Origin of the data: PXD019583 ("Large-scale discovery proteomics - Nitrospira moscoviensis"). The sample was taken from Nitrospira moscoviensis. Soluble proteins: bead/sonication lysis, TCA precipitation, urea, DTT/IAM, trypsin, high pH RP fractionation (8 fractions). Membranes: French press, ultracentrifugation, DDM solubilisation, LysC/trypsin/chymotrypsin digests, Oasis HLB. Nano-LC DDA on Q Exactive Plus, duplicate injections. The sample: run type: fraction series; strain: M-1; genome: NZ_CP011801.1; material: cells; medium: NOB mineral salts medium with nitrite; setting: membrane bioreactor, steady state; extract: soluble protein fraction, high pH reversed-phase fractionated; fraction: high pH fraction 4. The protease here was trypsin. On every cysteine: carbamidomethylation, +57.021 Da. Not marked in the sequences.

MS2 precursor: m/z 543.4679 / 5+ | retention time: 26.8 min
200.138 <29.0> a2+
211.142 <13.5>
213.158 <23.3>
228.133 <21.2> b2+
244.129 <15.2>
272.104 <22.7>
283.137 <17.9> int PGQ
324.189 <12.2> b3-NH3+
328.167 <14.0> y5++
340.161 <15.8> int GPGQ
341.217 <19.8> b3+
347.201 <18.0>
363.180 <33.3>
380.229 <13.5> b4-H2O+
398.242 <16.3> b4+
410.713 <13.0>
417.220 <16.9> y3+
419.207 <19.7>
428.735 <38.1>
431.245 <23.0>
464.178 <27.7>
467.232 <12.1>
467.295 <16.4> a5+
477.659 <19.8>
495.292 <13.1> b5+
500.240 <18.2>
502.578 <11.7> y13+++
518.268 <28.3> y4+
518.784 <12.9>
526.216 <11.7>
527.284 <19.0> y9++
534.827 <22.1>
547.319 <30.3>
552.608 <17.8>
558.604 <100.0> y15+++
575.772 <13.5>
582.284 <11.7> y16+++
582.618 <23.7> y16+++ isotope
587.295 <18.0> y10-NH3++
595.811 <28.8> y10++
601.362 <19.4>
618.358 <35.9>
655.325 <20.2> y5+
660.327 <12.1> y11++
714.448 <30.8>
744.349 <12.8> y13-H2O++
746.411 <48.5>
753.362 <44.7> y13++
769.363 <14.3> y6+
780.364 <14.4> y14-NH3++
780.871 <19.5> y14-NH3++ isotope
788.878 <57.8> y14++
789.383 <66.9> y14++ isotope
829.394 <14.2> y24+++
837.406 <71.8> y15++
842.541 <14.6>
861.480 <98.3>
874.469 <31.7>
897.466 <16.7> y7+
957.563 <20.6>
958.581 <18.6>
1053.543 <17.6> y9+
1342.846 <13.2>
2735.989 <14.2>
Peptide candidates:
1. QVLGPGQGTMAPAGEEHGVKNHTNQR - 0.99
Chemical formula: C112H181N39O38S; Share of listed intensity explained: 52%; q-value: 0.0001; Source protein: Cupin type-2 domain-containing protein (NITMOv2_3236, A0A0K2GFA1); Protein positions: 69-94; Species: Nitrospira moscoviensis; Observed mass: 2712.303 Da; Residues the ladder does not order: Q1-V2, G6-M10, G14-E15, G18-V19, N24-R26
Probably mixed in: VLQQASLATR (2+, m/z 543.81): b2+ = 213.158, y3+ = 347.201, y5+ = 547.319, y6+ = 618.358, y7+ = 746.411, y8+ = 874.469